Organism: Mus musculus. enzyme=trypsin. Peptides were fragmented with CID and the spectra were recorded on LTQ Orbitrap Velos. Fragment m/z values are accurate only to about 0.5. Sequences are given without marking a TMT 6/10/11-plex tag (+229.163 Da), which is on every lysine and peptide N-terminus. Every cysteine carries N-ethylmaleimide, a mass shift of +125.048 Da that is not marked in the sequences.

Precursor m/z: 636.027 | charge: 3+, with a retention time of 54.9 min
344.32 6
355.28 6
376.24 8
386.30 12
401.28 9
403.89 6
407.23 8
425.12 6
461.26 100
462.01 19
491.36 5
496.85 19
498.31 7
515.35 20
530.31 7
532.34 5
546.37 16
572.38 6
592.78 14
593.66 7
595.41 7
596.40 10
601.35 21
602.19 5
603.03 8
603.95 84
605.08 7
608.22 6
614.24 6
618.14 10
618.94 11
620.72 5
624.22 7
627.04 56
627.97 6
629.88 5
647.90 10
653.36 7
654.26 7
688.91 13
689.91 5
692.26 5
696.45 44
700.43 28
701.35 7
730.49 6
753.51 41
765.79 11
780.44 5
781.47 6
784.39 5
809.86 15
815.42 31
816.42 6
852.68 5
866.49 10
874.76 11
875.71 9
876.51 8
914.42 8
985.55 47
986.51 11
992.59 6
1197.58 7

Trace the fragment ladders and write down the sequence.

Neutral precursor mass: 1905.059 Da, from m/z 636.027 at charge 3+.

The y ions, taken from the C-terminus, build up from water plus a proton (19.018):
y(n) 401.28: +382.26 = a gap that this step does not resolve
y(n) 530.31: +129.03 = E
y(n) 601.35: +71.04 = A
y(n) 700.43: +99.08 = V
y(n) 815.42: +114.99 = D
y(n) 914.42: +99.00 = V
y(n) 985.55: +71.13 = A
y(n) 1197.58: +212.03 = perhaps D + P, or L/I + V (order unknown)
Last y -> MH+ (whole peptide): 708.49 = a gap that this step does not resolve

Here is the b series, read from the N-terminus and starting from a proton (1.007):
b1 386.30: +385.29 = R with the terminal +229.16
b2 515.35: +129.05 = E
b(n) 992.59: +477.24 = a gap that this step does not resolve

The complement of y 1197.58 lies 194.14 from b 515.35: perhaps G + H, or P + P (order unknown)

That gives RE[gap 194.14][gap 212.03]AVDVAE[gap 382.26]; these steps do not settle the rest.

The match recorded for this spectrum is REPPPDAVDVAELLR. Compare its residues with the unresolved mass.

PP weighs 194.106, for the gap of 194.14.
PD weighs 212.080, for the gap of 212.03.
LLR weighs 382.269, for the gap of 382.26.
Whole peptide: calculated 1905.052 Da, measured 1905.059.

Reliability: 99%
Matched peaks: 355.28 b4 2+, 386.30 b1, 401.28 y3, 403.89 b5 2+, 461.26 b6 2+, 496.85 b7 2+, 498.31 b2-NH3, 515.35 b2, 530.31 y4, 546.37 b8 2+, 601.35 y5, 602.19 y5 M+1, 603.95 b9 2+, 647.90 y12 2+, 653.36 b10 2+, 688.91 b11 2+, 696.45 y13 2+, 700.43 y6, 701.35 y6 M+1, 753.51 b12 2+, 809.86 b13 2+, 815.42 y7, 816.42 y7 M+1, 866.49 b14 2+, 914.42 y8, 985.55 y9, 986.51 y9 M+1, 992.59 b7, 1197.58 y11